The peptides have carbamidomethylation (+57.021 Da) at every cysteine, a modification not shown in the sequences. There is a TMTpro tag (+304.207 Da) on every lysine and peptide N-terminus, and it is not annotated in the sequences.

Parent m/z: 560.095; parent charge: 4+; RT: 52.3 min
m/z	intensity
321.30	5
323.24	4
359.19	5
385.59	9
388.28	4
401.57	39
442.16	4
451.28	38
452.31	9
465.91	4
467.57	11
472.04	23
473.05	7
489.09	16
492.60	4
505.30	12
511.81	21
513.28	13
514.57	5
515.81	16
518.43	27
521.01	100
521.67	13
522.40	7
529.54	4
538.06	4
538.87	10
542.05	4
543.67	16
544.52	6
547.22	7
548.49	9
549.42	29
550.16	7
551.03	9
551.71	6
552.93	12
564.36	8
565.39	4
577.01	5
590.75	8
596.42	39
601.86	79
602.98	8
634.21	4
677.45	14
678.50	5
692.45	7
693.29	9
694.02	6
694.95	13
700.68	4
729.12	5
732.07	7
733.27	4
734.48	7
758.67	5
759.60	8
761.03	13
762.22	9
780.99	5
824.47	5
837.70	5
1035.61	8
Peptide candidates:
1) AHQEKPNFIIK (confident, 99%)
Monoisotopic mass: 2236.3514 Da; Backbone bonds with an ion: 7 of 10; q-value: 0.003; Protein: Histidine--tRNA ligase, mitochondrial (HARS2, P49590); Location: 48-58; Organism: Homo sapiens; Residues the ladder does not order: A1-H2, Q3-E4, P6-N7
Explained peaks:
321.30	5	unknown
323.24	4	unknown
359.19	5	unknown
385.59	9	b4^2
388.28	4	unknown
401.57	39	b5^3
442.16	4	unknown
451.28	38	y1
452.31	9	y1 M+1
465.91	4	unknown
467.57	11	unknown
472.04	23	b7^3
473.05	7	unknown
489.09	16	unknown
492.60	4	unknown
505.30	12	unknown
511.81	21	unknown
513.28	13	b2
514.57	5	unknown
515.81	16	unknown
518.43	27	y6^2
521.01	100	b8^3
521.67	13	unknown
522.40	7	unknown
529.54	4	unknown
538.06	4	unknown
538.87	10	unknown
542.05	4	unknown
543.67	16	unknown
544.52	6	unknown
547.22	7	unknown
548.49	9	unknown
549.42	29	unknown
550.16	7	unknown
551.03	9	unknown
551.71	6	unknown
552.93	12	unknown
564.36	8	y2
565.39	4	unknown
577.01	5	unknown
590.75	8	unknown
596.42	39	b10^3
601.86	79	b5^2
602.98	8	unknown
634.21	4	unknown
677.45	14	y3
678.50	5	y3 M+1
692.45	7	unknown
693.29	9	unknown
694.02	6	unknown
694.95	13	unknown
700.68	4	unknown
729.12	5	unknown
732.07	7	unknown
733.27	4	unknown
734.48	7	y7^2
758.67	5	unknown
759.60	8	unknown
761.03	13	unknown
762.22	9	unknown
780.99	5	b8^2
824.47	5	y4
837.70	5	b9^2
1035.61	8	y6

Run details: Taxonomy: Homo sapiens. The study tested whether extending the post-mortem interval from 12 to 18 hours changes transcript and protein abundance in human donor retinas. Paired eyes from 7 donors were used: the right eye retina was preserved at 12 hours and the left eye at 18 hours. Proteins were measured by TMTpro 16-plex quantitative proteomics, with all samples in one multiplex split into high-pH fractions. Experimental condition: material: retina (macular punch inferior to fovea); mixed in multiplex: post-mortem interval 12 h and 18 h, 7 donors; fraction: high pH fraction 33% acetonitrile. Enzyme: trypsin. How were the spectra acquired? On Orbitrap Eclipse, using CID. Expect fragment mass errors of up to 0.5 m/z.